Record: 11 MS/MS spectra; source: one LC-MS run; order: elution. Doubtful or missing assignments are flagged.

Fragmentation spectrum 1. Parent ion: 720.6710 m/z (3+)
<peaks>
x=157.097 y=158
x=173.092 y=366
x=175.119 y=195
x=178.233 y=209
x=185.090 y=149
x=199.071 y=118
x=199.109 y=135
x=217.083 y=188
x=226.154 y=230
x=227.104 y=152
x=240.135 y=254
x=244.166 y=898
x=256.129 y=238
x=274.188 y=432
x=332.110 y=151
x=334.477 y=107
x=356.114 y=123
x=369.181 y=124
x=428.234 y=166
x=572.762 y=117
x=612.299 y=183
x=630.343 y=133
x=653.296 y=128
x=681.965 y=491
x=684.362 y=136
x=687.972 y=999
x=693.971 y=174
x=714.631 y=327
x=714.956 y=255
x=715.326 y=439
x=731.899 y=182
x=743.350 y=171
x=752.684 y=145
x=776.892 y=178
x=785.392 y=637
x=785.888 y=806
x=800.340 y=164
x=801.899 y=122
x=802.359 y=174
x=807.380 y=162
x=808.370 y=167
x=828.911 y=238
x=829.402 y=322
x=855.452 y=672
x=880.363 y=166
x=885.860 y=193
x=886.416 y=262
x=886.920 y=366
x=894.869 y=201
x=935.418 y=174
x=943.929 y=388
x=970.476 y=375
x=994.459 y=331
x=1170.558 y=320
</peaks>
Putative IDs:
1. ATTDN(deam)SPSSKAEDGPAKEEPK (confidence 0.95)
Labelled peaks: 173.092 (b2), 226.154 (y2-H2O), 244.166 (y2), 256.129 (b3-H2O), 332.110 (internal TDN(deam)), 428.234 (y8++), 630.343 (y5), 684.362 (y6-NH3), 785.392 (y15++), 785.888 (y15++ isotope), 828.911 (y16++), 855.452 (y8), 886.416 (y17++), 886.920 (y17++ isotope), 935.418 (y18-NH3++), 943.929 (y18++), 970.476 (y9), 994.459 (y19++), 1170.558 (y11)

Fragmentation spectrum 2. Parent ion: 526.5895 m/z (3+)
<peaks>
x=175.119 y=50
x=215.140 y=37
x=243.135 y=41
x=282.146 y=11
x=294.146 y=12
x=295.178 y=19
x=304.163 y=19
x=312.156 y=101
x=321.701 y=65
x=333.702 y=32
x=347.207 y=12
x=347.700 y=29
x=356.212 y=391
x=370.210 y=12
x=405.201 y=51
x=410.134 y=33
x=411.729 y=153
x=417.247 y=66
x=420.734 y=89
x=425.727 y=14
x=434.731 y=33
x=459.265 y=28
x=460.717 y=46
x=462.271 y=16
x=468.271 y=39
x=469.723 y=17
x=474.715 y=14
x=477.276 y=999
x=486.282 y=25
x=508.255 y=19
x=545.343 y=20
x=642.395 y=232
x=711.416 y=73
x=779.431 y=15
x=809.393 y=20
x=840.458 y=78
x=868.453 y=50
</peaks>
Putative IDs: no confident match

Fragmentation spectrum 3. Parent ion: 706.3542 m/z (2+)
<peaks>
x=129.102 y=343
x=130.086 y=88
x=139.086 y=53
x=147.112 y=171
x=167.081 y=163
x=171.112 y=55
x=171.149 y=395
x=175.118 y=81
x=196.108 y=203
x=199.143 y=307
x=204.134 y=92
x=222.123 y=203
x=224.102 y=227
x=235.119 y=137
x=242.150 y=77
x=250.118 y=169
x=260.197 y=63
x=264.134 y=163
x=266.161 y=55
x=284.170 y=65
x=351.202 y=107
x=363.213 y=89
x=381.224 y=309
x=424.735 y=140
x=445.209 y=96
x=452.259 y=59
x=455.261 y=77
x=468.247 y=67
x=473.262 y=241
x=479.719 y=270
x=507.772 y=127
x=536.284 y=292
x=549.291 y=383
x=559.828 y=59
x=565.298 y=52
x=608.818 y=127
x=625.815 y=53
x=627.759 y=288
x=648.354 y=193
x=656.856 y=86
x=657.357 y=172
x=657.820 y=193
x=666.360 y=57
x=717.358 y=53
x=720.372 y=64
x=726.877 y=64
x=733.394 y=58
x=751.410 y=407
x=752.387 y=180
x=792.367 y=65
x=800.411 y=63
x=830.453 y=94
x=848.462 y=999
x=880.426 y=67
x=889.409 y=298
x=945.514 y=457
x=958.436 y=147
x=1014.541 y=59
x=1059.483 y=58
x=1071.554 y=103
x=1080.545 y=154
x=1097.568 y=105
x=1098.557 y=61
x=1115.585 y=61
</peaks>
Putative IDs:
1. VVTS(ph)PPPTTAPHK (confidence 0.99)
Labelled peaks: 129.102 (y1-H2O), 130.086 (y1-NH3), 147.112 (y1), 171.149 (a2), 199.143 (b2), 235.119 (internal PH), 266.161 (y2-H2O), 284.170 (y2), 363.213 (y3-H2O), 381.224 (y3), 424.735 (y8++), 452.259 (y4), 468.247 (internal PPTTA), 473.262 (y9++), 507.772 (y10-H3PO4++), 536.284 (y5-NH3), 565.298 (internal PPPTTA), 657.357 (prec-H3PO4++), 733.394 (y7-H2O), 751.410 (y7), 830.453 (y8-H2O), 848.462 (y8), 945.514 (y9), 1014.541 (y10-H3PO4), 1115.585 (y11-H3PO4)

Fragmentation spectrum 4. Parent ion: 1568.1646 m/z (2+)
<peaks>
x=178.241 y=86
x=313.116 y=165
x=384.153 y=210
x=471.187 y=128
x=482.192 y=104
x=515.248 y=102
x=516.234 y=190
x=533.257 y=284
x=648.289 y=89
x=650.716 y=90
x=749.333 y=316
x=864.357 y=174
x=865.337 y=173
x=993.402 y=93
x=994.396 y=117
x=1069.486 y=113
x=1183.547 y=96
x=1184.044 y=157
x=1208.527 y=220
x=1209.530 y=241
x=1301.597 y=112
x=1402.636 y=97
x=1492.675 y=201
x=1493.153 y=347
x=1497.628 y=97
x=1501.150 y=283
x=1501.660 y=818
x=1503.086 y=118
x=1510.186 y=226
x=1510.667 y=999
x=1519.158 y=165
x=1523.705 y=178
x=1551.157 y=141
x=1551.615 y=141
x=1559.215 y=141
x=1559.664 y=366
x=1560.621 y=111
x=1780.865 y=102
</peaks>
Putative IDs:
1. QSNASS(ph)DVEVEEKETNVSKEDTDQEEK via the M+1 peak (confidence 0.30)
2. QSNASSDVEVEEKET(ph)NVSKEDTDQEEK via the M+1 peak (confidence 0.15)
3. QSNAS(ph)SDVEVEEKETNVSKEDTDQEEK via the M+1 peak (confidence 0.05)
4. other (confidence 0.50)
Too few site-determining ions to place the modification firmly.
Labelled peaks, taking the likeliest candidate: 313.116 (b3-NH3), 384.153 (b4-NH3), 471.187 (b5-NH3), 515.248 (y4-H2O), 516.234 (y4-NH3), 533.257 (y4), 648.289 (y5), 749.333 (y6), 864.357 (y7), 993.402 (y8), 1208.527 (y10), 1209.530 (y10 isotope)

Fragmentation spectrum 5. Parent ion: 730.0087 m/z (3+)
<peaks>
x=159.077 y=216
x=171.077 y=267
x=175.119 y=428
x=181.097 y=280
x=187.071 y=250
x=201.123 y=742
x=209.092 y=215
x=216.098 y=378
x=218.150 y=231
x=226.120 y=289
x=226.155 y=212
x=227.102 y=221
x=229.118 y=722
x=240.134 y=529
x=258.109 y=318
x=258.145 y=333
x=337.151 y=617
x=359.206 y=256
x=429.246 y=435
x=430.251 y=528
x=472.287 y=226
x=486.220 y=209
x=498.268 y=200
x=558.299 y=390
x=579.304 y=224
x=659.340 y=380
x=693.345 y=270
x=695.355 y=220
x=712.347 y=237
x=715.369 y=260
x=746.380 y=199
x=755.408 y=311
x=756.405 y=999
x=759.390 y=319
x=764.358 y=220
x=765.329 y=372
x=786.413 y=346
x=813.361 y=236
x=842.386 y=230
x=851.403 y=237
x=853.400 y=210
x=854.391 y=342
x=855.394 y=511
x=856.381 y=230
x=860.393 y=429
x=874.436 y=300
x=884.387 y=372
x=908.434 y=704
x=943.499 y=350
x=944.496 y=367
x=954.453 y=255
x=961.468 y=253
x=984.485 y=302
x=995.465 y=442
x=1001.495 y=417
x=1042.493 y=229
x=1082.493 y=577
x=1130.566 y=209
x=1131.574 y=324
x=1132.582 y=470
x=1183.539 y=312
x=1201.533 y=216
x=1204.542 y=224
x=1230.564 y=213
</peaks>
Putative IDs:
1. RQSSVTSQSQDVASLSS(ph)PSR via the M+1 peak (confidence 0.65)
2. RQSSVTSQSQDVASLS(ph)SPSR via the M+1 peak (confidence 0.25)
Too few site-determining ions to place the modification firmly.
Labelled peaks, taking the likeliest candidate: 175.119 (y1), 359.206 (y3), 558.299 (b5), 659.340 (b6), 715.369 (y7-H3PO4), 746.380 (b7), 786.413 (y8-H3PO4), 856.381 (y16-NH3++), 874.436 (b8), 884.387 (y8), 961.468 (b9)

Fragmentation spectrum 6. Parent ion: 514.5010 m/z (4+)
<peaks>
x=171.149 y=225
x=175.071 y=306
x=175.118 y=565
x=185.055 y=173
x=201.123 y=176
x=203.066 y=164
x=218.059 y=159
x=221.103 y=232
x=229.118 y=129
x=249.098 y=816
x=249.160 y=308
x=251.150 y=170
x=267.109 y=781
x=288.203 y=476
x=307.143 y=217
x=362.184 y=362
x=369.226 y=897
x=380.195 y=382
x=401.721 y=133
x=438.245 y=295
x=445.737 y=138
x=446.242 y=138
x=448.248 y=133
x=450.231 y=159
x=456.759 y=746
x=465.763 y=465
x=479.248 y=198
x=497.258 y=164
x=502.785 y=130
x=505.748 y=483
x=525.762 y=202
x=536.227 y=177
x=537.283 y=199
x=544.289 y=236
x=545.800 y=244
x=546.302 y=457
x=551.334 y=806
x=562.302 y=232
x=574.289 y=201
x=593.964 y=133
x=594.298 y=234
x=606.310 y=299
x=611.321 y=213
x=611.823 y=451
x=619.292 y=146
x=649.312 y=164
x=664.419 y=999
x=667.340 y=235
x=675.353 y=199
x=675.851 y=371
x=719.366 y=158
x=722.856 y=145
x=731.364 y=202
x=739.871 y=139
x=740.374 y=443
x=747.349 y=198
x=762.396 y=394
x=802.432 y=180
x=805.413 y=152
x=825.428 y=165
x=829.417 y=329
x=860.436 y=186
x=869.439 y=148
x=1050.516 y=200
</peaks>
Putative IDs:
1. C(cam)GVETSNNRPHPVWLC(cam)K via the M+1 peak (confidence 0.50)
2. other (confidence 0.50)
Labelled peaks: 218.059 (b2), 307.143 (y2), 401.721 (y6++), 606.310 (y4), 802.432 (y6), 860.436 (y14-H2O++), 869.439 (y14++)

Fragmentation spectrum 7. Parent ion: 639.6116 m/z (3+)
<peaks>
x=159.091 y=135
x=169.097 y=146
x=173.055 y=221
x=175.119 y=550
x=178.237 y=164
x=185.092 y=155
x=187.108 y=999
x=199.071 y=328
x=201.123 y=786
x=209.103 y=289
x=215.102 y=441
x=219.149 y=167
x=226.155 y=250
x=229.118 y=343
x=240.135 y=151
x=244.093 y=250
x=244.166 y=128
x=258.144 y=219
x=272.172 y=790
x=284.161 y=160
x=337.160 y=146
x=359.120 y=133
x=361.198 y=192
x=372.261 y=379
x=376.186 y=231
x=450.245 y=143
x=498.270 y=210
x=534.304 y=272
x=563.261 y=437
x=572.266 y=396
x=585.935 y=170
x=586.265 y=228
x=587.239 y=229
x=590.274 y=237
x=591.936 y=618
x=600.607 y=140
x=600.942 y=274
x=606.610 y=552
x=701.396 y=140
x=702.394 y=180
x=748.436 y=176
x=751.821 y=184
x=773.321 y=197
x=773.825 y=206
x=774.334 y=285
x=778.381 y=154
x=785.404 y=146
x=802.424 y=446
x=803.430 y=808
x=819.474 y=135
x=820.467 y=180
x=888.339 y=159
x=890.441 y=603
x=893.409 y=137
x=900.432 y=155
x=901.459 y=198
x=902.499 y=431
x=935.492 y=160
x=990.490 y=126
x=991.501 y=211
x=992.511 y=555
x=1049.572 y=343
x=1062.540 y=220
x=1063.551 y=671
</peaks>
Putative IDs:
1. AHQLVMEGYN(deam)WC(cam)HDR (confidence 0.80)
2. other (confidence 0.20)
Labelled peaks: 159.091 (W immonium), 175.119 (y1), 209.103 (b2), 337.160 (b3), 450.245 (b4), 587.239 (y4), 773.321 (y5), 888.339 (y6)

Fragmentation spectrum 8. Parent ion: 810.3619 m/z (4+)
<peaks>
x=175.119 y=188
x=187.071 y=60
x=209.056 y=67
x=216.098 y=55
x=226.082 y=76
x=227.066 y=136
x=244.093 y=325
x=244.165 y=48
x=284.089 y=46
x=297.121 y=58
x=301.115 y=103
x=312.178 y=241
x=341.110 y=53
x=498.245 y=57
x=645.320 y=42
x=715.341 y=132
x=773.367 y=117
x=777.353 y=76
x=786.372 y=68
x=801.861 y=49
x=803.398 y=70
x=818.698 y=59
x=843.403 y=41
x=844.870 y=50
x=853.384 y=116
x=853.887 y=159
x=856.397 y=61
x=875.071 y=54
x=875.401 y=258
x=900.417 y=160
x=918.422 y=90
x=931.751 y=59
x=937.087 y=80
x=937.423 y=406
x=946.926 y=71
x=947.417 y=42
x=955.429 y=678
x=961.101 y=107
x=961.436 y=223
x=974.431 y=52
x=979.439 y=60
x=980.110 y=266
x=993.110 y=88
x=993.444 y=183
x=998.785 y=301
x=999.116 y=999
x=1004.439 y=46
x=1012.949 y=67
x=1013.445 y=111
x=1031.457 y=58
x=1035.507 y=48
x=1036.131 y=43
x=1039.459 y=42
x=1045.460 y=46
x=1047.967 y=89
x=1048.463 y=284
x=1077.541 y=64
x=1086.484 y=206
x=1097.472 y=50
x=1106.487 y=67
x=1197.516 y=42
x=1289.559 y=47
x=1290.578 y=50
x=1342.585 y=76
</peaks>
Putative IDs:
1. DQGGAGEGLSRNAN(deam)GFPYREEEEGAFGEHR via the M+1 peak (confidence 0.85)
2. other (confidence 0.15)
Labelled peaks: 175.119 (y1), 187.071 (internal GE), 216.098 (a2), 226.082 (b2-H2O), 227.066 (b2-NH3), 244.093 (b2), 284.089 (b3-NH3), 301.115 (b3), 312.178 (y2), 341.110 (b4-NH3), 498.245 (y4), 645.320 (y5), 773.367 (y7), 844.870 (y14-NH3++), 853.384 (y14++), 853.887 (y14++ isotope), 875.071 (y23+++), 875.401 (y23+++ isotope), 937.087 (y25+++), 937.423 (y25+++ isotope), 946.926 (y16-NH3++), 955.429 (y16++), 998.785 (y28+++), 999.116 (y28+++ isotope), 1004.439 (y17-NH3++), 1012.949 (y17++), 1013.445 (y9-H2O), 1031.457 (y9), 1039.459 (b20++), 1048.463 (y18++), 1289.559 (y11)

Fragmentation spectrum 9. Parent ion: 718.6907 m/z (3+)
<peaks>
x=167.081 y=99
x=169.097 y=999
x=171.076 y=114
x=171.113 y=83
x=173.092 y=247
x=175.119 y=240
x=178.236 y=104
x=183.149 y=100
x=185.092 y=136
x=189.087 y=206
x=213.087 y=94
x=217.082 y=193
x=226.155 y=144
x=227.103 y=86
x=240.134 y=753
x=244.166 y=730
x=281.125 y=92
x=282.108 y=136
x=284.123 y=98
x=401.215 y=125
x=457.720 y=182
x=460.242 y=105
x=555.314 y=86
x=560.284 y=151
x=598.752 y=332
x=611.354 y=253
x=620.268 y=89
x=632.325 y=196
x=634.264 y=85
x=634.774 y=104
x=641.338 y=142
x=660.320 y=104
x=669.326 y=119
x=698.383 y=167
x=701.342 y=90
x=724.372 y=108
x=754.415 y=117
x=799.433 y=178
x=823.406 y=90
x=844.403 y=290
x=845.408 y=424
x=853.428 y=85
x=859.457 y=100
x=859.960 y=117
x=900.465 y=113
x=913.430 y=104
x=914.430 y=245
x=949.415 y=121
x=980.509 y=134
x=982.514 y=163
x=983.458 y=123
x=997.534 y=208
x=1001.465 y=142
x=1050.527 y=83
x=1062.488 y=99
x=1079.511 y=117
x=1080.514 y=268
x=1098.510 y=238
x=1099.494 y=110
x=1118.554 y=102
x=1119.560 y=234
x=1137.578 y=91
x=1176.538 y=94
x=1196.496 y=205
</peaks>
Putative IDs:
1. TAFPSKLETT(ph)PTTSPLPER via the M+1 peak (confidence 0.40)
2. TAFPS(ph)KLETTPTTSPLPER via the M+1 peak (confidence 0.25)
3. TAFPSKLET(ph)TPTTSPLPER via the M+1 peak (confidence 0.20)
Too few site-determining ions to place the modification firmly.
Labelled peaks, taking the likeliest candidate: 173.092 (b2), 175.119 (y1), 401.215 (y3), 611.354 (y5), 698.383 (y6), 799.433 (y7), 980.509 (y9-NH3), 997.534 (y9)

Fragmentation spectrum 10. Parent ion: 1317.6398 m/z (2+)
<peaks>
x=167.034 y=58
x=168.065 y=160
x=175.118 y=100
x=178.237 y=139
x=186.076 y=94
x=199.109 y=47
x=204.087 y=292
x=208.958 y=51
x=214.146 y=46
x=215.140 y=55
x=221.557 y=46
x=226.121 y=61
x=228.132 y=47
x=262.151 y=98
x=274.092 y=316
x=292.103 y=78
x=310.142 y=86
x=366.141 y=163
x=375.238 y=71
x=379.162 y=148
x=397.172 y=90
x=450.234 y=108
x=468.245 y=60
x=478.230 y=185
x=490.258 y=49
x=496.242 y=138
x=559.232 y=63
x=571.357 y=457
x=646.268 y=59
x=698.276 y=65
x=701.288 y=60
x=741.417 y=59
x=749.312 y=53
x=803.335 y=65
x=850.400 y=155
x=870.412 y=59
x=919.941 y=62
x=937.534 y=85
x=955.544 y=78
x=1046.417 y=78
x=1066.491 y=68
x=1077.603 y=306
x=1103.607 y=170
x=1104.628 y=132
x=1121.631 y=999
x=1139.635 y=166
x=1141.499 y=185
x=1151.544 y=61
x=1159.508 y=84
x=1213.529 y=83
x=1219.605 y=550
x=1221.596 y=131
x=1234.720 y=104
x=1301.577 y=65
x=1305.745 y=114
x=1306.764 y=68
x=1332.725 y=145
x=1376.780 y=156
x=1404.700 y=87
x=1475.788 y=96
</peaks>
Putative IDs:
1. EPTSVSDSENIAAIPSPVTS(ph)PVLSR via the M+1 peak (confidence 0.85)
2. EPTSVSDSENIAAIPS(ph)PVTSPVLSR via the M+1 peak (confidence 0.10)
3. EPTSVSDSENIAAIPSPVT(ph)SPVLSR via the M+1 peak (confidence 0.05)
Too few site-determining ions to place the modification firmly.
Labelled peaks, taking the likeliest candidate: 175.118 (y1), 199.109 (a2), 228.132 (internal NI), 262.151 (y2), 310.142 (b3-H2O), 375.238 (y3), 397.172 (b4-H2O), 496.242 (b5-H2O), 571.357 (y5), 741.417 (y7-H3PO4), 803.335 (b8), 937.534 (y9-H3PO4), 1046.417 (b10), 1121.631 (y11-H3PO4), 1141.499 (b11-H2O), 1159.508 (b11), 1213.529 (b12-NH3), 1219.605 (y11), 1234.720 (y12-H3PO4), 1301.577 (b13), 1305.745 (y13-H3PO4), 1376.780 (y14-H3PO4)

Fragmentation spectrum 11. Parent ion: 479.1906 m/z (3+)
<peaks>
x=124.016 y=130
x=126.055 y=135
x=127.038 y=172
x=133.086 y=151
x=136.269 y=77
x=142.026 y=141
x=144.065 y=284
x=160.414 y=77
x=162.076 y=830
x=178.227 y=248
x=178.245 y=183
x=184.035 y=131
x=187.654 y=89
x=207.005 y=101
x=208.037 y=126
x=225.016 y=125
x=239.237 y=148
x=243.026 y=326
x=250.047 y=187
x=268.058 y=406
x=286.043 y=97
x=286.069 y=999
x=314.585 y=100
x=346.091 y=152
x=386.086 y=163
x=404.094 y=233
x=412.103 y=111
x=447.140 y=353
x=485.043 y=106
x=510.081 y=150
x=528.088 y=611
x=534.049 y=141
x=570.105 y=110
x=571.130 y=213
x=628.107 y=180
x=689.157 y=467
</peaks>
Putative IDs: no reliable match

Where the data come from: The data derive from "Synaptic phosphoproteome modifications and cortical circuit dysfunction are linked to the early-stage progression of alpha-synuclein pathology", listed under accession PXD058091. Species sampled: Mus musculus. Conditions of this sample: strain: C57; material: sensorimotor cortex homogenate; treatment: alpha-synuclein preformed fibrils; time: 3 months post-injection; extract: phosphopeptide enrichment (PolyMAC). Protein cleavage by trypsin. MS/MS on Orbitrap Fusion Lumos, fragmentation by HCD.